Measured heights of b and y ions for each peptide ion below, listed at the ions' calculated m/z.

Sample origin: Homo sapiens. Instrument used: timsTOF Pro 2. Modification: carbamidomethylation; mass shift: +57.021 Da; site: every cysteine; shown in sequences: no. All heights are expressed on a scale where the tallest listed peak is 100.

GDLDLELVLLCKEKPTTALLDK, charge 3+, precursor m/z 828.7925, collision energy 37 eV
262.140[48%] (y2)
286.140[34%] (b3)
375.224[34%] (y3)
401.167[100%] (b4)
488.308[19%] (y4)
493.798[26%] (y9^2+)
514.251[23%] (b5)
558.319[20%] (y10^2+)
622.366[36%] (y11^2+)
643.293[53%] (b6)
660.393[21%] (y6)
702.382[36%] (y12^2+)
756.377[31%] (b7)
758.924[25%] (y13^2+)
761.440[29%] (y7)
813.942[36%] (b14^2+)
815.466[30%] (y14^2+)
855.446[19%] (b8)
858.493[40%] (y8)
865.000[66%] (y15^2+)
921.542[37%] (y16^2+)
968.530[7%] (b9)
986.063[47%] (y17^2+)
986.588[42%] (y9)
1042.605[3%] (y18^2+)
1081.614[6%] (b10)
1100.119[62%] (y19^2+)
1115.631[32%] (y10)
1241.645[32%] (b11)
1243.726[10%] (y11)

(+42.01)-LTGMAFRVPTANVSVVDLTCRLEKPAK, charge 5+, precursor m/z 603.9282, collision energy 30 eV
315.203[10%] (y3)
410.213[22%] (b7^2+)
443.298[22%] (y4)
501.282[38%] (y8^2+)
551.805[19%] (y9^2+)
572.340[12%] (y5)
594.316[24%] (b11^2+)
608.348[40%] (y10^2+)
665.861[100%] (y11^2+)
685.424[11%] (y6)
700.871[27%] (b13^2+)
715.395[56%] (y12^2+)
764.929[28%] (y13^2+)
808.445[66%] (y14^2+)
843.456[18%] (b16^2+)
857.980[17%] (y15^2+)
957.511[12%] (b18^2+)
1001.556[15%] (y8)
1049.570[13%] (y19^2+)
1116.587[18%] (b10)
1301.667[5%] (b12)
1330.715[11%] (y11)
1429.783[21%] (y12)

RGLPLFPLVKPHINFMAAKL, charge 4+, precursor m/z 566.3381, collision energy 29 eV
260.197[37%] (y2)
327.214[23%] (b3)
331.234[48%] (y3)
391.240[39%] (b7^2+)
402.271[37%] (y4)
533.312[57%] (y5)
537.351[87%] (b5)
571.313[40%] (y10^2+)
635.360[32%] (y11^2+)
678.419[51%] (b12^2+)
684.419[100%] (b6)
684.895[46%] (y12^2+)
734.961[39%] (b13^2+)
741.437[41%] (y13^2+)
789.963[41%] (y14^2+)
794.423[40%] (y7)
865.517[26%] (b15^2+)
894.556[23%] (b8)
907.507[4%] (y8)
920.039[40%] (y16^2+)
993.624[29%] (b9)
1141.619[18%] (y10)
1269.714[7%] (y11)
1368.782[27%] (y12)

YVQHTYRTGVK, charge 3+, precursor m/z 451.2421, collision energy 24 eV
303.203[7%] (y3)
391.198[39%] (b3)
412.735[50%] (y7^2+)
481.264[40%] (y8^2+)
528.257[45%] (b4)
545.294[76%] (y9^2+)
553.773[50%] (b9^2+)
594.828[100%] (y10^2+)
723.415[10%] (y6)
824.462[46%] (y7)
961.521[32%] (y8)

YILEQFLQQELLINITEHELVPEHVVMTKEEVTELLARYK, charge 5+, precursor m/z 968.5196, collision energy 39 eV
277.155[60%] (b2)
519.281[80%] (b4)
647.340[76%] (b5)
650.398[50%] (y5)
794.408[43%] (b6)
855.958[80%] (y14^2+)
1113.594[100%] (b18^2+)
1136.604[46%] (y19^2+)
1163.609[9%] (b9)
1350.726[76%] (y11)

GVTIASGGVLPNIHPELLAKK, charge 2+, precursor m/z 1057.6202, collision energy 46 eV
442.266[77%] (b5)
529.298[39%] (b6)
643.341[54%] (b8)
742.409[79%] (b9)
798.508[52%] (y7)
855.493[52%] (b10)
935.567[100%] (y8)
1259.747[44%] (y11)
1316.732[26%] (b14)
1672.974[25%] (y16)

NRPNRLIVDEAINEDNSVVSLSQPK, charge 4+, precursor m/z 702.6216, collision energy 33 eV
244.166[11%] (y2)
271.151[6%] (b2)
368.204[5%] (b3)
372.224[11%] (y3)
379.724[9%] (y7^2+)
432.762[5%] (b7^2+)
459.256[12%] (y4)
482.247[1%] (b4)
482.296[7%] (b8^2+)
529.796[6%] (y10^2+)
539.809[17%] (b9^2+)
572.340[18%] (y5)
604.331[23%] (b10^2+)
638.348[4%] (b5)
639.849[44%] (b11^2+)
651.830[5%] (y12^2+)
659.372[67%] (y6)
696.391[67%] (b12^2+)
751.432[5%] (b6)
753.413[43%] (b13^2+)
758.441[100%] (y7)
817.934[24%] (b14^2+)
857.509[37%] (y8)
875.448[32%] (b15^2+)
932.469[10%] (b16^2+)
944.541[13%] (y9)
963.585[3%] (b8)
975.985[30%] (b17^2+)
1025.519[6%] (b18^2+)
1029.023[1%] (y19^2+)
1058.584[16%] (y10)
1075.053[6%] (b19^2+)
1078.612[5%] (b9)
1118.569[7%] (b20^2+)
1173.611[2%] (y11)
1218.628[4%] (b22^2+)
1278.691[2%] (b11)
1302.654[5%] (y12)
1391.775[3%] (b12)
1416.697[1%] (y13)

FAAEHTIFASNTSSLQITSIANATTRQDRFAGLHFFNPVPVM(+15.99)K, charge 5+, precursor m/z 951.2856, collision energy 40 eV
459.229[40%] (b8^2+)
490.269[67%] (y4)
538.264[67%] (b10^2+)
556.251[53%] (b5)
645.809[50%] (b12^2+)
657.299[27%] (b6)
686.391[49%] (y6)
770.383[87%] (b7)
800.433[55%] (y7)
853.413[57%] (b16^2+)
947.502[57%] (y8)
960.479[64%] (b18^2+)
988.489[42%] (b9)
1060.537[100%] (b20^2+)
1075.521[45%] (b10)
1188.595[59%] (b23^2+)
1290.611[33%] (b12)

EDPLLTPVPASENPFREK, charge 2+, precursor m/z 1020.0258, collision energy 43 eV
455.214[56%] (b4)
568.298[59%] (b5)
669.345[72%] (b6)
790.421[69%] (y6)
1033.556[69%] (b10)
1077.532[43%] (y9)
1174.585[54%] (y10)
1370.706[73%] (y12)
1471.754[8%] (y13)
1584.838[100%] (y14)

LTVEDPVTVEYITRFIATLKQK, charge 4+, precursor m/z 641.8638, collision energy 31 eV
215.139[87%] (b2)
344.721[100%] (y6^2+)
516.350[62%] (y4)
558.277[39%] (b5)
603.372[37%] (y10^2+)
617.398[35%] (y5)
655.330[41%] (b6)
659.914[92%] (y11^2+)
688.435[43%] (y6)
741.446[96%] (y12^2+)
754.398[60%] (b7)
801.519[60%] (y7)
805.967[67%] (y13^2+)
855.446[27%] (b8)
855.501[41%] (y14^2+)
906.025[78%] (y15^2+)
955.559[83%] (y16^2+)
1004.086[53%] (y17^2+)
1025.049[71%] (b18^2+)
1061.599[65%] (y18^2+)
1126.120[71%] (y19^2+)

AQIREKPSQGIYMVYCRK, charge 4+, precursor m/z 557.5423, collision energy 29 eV
313.658[23%] (y4^2+)
363.192[14%] (y5^2+)
412.243[14%] (b7^2+)
455.759[12%] (b8^2+)
463.245[47%] (y3)
519.788[17%] (b9^2+)
548.299[35%] (b10^2+)
566.786[16%] (y8^2+)
595.296[28%] (y9^2+)
598.331[10%] (b5)
604.841[24%] (b11^2+)
626.308[100%] (y4)
686.373[38%] (b12^2+)
702.842[11%] (y11^2+)
725.376[34%] (y5)
726.426[14%] (b6)
751.368[29%] (y12^2+)
751.893[18%] (b13^2+)
801.427[12%] (b14^2+)
856.417[11%] (y6)
1019.480[8%] (y7)
1038.569[6%] (b9)
1132.564[10%] (y8)
1208.675[3%] (b11)

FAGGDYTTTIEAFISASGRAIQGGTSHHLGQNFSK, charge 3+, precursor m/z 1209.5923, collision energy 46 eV
448.183[59%] (b5)
495.256[6%] (y4)
611.246[69%] (b6)
685.334[21%] (y13^2+)
1156.516[45%] (b11)
1200.612[74%] (y23^2+)
1236.130[64%] (y24^2+)
1300.652[37%] (y25^2+)
1312.639[100%] (y12)
1407.718[9%] (y27^2+)
1458.242[29%] (y28^2+)
1508.765[87%] (y29^2+)
1590.297[61%] (y30^2+)

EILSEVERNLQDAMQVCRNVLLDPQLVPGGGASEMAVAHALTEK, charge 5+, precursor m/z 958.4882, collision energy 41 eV
276.155[6%] (y2)
356.218[7%] (b3)
377.203[6%] (y3)
470.267[5%] (y9^2+)
490.287[7%] (y4)
535.787[7%] (y10^2+)
561.324[5%] (y5)
572.293[3%] (b5)
643.824[5%] (y12^2+)
656.349[8%] (b11^2+)
698.383[6%] (y6)
713.862[4%] (b12^2+)
736.364[7%] (y15^2+)
749.381[8%] (b13^2+)
764.875[23%] (y16^2+)
769.420[4%] (y7)
800.404[3%] (b7)
813.401[100%] (y17^2+)
814.901[25%] (b14^2+)
862.935[23%] (y18^2+)
868.489[8%] (y8)
878.930[5%] (b15^2+)
919.477[5%] (y19^2+)
928.465[5%] (b16^2+)
939.526[6%] (y9)
956.505[7%] (b8)
983.507[4%] (y20^2+)
1008.480[2%] (b17^2+)
1032.033[9%] (y21^2+)
1070.548[5%] (b9)
1070.566[5%] (y10)
1086.530[7%] (b18^2+)
1089.547[10%] (y22^2+)
1143.552[5%] (b19^2+)
1146.089[6%] (y23^2+)
1183.632[6%] (b10)
1193.086[14%] (b20^2+)
1199.609[4%] (y11)
1202.631[4%] (y24^2+)
1249.628[14%] (b21^2+)
1286.641[4%] (y12)
1306.170[23%] (b22^2+)
1309.186[7%] (y26^2+)
1311.690[2%] (b11)
1363.684[17%] (b23^2+)
1414.699[3%] (y14)
1476.239[6%] (b25^2+)
1497.754[3%] (b13)
1528.742[3%] (y16)
1532.781[6%] (b26^2+)
1582.316[8%] (b27^2+)
1625.795[4%] (y17)
1628.795[3%] (b14)